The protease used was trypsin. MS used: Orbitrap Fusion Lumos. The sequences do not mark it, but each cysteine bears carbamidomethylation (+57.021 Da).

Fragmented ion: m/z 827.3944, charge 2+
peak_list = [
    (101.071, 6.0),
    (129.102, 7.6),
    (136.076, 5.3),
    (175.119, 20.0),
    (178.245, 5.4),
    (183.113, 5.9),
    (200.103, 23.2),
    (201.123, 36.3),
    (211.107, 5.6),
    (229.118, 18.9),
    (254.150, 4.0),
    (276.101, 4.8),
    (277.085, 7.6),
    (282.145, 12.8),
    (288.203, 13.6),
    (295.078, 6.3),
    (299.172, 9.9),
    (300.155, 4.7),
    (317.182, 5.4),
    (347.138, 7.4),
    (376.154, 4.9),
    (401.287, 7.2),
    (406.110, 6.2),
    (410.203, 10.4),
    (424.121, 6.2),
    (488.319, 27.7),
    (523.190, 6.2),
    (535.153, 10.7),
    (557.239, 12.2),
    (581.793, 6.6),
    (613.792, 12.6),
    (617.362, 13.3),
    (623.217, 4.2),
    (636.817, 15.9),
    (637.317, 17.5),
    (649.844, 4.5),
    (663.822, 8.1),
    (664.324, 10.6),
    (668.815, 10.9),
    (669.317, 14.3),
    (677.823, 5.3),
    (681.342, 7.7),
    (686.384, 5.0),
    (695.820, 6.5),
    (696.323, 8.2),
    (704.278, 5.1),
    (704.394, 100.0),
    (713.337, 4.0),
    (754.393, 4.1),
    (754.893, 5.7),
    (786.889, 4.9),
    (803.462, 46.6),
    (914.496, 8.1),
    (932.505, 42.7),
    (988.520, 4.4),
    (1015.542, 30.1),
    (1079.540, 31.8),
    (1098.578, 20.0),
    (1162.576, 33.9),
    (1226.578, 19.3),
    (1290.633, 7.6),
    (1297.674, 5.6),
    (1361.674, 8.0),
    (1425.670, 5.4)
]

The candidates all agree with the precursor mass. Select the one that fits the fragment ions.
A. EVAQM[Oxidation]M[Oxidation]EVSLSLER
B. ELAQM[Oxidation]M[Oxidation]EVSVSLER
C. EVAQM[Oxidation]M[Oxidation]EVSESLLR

Candidate C, EVAQM[Oxidation]M[Oxidation]EVSESLLR. Looking at matched b and y ions, we get 13 for A, 1 for B and 16 for C.

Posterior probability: 99%
Fragment assignments:
* 101.071 = Q immonium
* 175.119 = y1
* 200.103 = int(AQ)
* 201.123 = a2
* 211.107 = b2-H2O
* 229.118 = b2
* 276.101 = int(QM[Oxidation])
* 277.085 = int(M[Oxidation]E)
* 282.145 = b3-H2O
* 288.203 = y2
* 295.078 = int(M[Oxidation]M[Oxidation])
* 299.172 = int(VAQ)
* 300.155 = b3
* 347.138 = int(AQM[Oxidation])
* 376.154 = int(M[Oxidation]EV)
* 401.287 = y3
* 406.110 = int(M[Oxidation]M[Oxidation]E-H2O)
* 410.203 = b4-H2O
* 424.121 = int(M[Oxidation]M[Oxidation]E)
* 488.319 = y4
* 523.190 = int(M[Oxidation]M[Oxidation]EV)
* 557.239 = b5-H2O
* 581.793 = y10-CH4SO(2+)
* 613.792 = y10(2+)
* 617.362 = y5
* 668.815 = y11-H2O(2+)
* 669.317 = y11-H2O(2+) M+1
* 677.823 = y11(2+)
* 681.342 = y12-CH4SO(2+)
* 686.384 = y6-H2O
* 704.278 = b6-H2O
* 704.394 = y6
* 713.337 = y12(2+)
* 803.462 = y7
* 914.496 = y8-H2O
* 932.505 = y8
* 1015.542 = y9-CH4SO
* 1079.540 = y9
* 1162.576 = y10-CH4SO
* 1226.578 = y10
* 1290.633 = y11-CH4SO
* 1361.674 = y12-CH4SO
* 1425.670 = y12